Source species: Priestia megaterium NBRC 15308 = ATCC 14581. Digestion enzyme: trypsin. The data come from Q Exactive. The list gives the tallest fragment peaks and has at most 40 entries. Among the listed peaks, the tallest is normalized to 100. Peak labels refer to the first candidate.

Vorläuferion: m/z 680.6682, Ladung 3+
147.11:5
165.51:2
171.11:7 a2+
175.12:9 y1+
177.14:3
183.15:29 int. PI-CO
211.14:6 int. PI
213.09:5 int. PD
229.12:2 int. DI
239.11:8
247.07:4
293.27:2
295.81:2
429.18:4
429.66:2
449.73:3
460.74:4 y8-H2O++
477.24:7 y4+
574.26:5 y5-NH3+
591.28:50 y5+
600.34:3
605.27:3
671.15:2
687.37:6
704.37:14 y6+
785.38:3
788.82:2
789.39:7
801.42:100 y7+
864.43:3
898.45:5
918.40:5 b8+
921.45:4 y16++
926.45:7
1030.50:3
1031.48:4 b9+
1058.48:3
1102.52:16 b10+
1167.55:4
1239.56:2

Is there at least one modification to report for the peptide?
No, none to report.

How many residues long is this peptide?
A total of 18 residues.

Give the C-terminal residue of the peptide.
It is arginine (R).

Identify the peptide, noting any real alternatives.
TPDGEFRDIAHPINSNTR [secure]

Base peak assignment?
For m/z 801.42, the assignment is y7+: the last 7 residues (PINSNTR), charge 1+.

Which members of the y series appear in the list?
y1, y4, y5, y6, y7 and y16.